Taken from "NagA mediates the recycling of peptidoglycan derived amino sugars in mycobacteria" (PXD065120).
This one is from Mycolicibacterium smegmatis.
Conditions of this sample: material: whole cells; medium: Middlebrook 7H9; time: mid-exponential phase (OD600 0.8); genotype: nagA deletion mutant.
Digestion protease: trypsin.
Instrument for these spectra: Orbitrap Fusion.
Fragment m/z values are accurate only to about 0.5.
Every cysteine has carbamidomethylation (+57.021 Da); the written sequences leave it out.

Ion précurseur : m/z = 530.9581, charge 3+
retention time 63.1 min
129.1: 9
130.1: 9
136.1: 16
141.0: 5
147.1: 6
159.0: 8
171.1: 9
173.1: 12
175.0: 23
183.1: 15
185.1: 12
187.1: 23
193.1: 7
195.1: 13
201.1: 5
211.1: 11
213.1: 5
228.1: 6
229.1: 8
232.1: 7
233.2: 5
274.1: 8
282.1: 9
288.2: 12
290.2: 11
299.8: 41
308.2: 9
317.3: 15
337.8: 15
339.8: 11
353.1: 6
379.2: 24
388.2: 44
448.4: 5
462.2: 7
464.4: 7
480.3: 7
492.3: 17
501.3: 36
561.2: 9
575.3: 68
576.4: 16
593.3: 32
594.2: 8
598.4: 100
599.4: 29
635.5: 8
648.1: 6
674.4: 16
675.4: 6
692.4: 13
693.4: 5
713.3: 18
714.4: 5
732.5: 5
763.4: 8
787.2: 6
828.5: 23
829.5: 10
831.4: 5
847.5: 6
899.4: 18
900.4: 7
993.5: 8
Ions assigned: 175.0 [y1 +R]; 317.3 [y3 +AA]; 388.2 [y4 +A]; 501.3 [y5 +L]; 598.4 [y6 +P]; 299.8 [y6^2+]; 713.3 [y7 +D]; 828.5 [y8 +D]; 899.4 [y9 +A]; 195.1 [b2 +HG]; 308.2 [b3 +L]; 379.2 [b4 +A]; 492.3 [b5 +L]; 593.3 [b6 +T]; 692.4 [b7 +V]; 763.4 [b8 +A]; 993.5 [b10 +DD]; 228.1 [y2-H2O]; 229.1 [y2-NH3]; 290.2 [b3-H2O]; 575.3 [b6-H2O]; 674.4 [b7-H2O]; 576.4 [b6-H2O isotope]; 594.2 [b6 isotope]; 599.4 [y6 isotope]; 675.4 [b7-H2O isotope]; 693.4 [b7 isotope]; 714.4 [y7 isotope]; 829.5 [y8 isotope]; 900.4 [y9 isotope]
Top hit: HGLALTVADDPLAAAR (confidence 0.99)
Calculated mass: 1589.8526 Da
Mass error: -0.1 ppm
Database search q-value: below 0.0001
Protein's organism: Mycolicibacterium smegmatis
Neutral mass: 1589.852 Da